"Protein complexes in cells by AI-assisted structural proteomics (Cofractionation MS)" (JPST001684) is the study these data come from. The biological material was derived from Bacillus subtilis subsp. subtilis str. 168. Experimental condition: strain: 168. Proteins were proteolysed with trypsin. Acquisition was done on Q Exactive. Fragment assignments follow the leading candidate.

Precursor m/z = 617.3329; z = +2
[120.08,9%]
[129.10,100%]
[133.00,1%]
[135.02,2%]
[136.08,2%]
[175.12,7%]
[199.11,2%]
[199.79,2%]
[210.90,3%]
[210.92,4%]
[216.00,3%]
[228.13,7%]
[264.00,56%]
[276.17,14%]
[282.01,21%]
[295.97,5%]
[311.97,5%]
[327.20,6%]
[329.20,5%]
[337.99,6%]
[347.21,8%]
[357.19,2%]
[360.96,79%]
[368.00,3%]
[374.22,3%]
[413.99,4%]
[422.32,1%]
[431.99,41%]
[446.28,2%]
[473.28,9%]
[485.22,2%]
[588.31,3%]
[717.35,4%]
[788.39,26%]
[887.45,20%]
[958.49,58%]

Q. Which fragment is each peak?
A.
y1	175.12
y3	374.22
y4	473.28
y5	588.31
y6	717.35
y7	788.39
y8	887.45
y9	958.49
b2	276.17
b3	347.21
b4	446.28
y3-NH3	357.19
b3-H2O	329.20
immonium F	120.08

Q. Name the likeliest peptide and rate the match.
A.
1) FKAVAEDVAQR (confidence 99%)

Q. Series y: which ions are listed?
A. y1, y3, y4, y5, y6, y7, y8 and y9.

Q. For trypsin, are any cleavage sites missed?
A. 1 altogether: after K2.

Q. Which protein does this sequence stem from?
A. Protein translocase subunit SecA (secA, P28366), residues 415 to 425.